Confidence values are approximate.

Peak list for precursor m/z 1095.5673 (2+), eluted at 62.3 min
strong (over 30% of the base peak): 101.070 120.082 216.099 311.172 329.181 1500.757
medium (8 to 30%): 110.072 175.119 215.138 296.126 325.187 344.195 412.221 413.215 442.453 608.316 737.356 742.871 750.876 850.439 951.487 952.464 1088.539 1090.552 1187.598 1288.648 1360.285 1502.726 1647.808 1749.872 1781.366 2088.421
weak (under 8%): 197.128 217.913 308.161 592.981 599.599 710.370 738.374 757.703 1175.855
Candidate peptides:
  LSQITFPDTVHTIETNAFR	99%
Modified residues: none; Elemental formula: C98H152N26O31; Calculated mass: 2189.1117 Da; Error: +3.8 ppm; Backbone bonds with an ion: 11 of 18; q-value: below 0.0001; Measured neutral mass: 2189.120 Da
Assigned peaks: 101.070 Imm-Q | 110.072 Imm-H | 120.082 Imm-F | 175.119 y1 | 197.128 internal-IT-H2O | 215.138 internal-IT | 216.099 internal-SQ | 311.172 b3-H2O | 329.181 b3 | 608.316 y5 | 737.356 y6 | 750.876 y13^2+ | 850.439 y7 | 951.487 y8 | 1088.539 y9 | 1187.598 y10 | 1288.648 y11 | 1500.757 y13 | 1647.808 y14

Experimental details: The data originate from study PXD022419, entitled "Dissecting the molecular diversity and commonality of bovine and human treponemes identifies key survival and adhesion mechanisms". Sample conditions: material: cell pellet. The peptides come from proteins digested with trypsin. Instrument for these spectra: Q Exactive.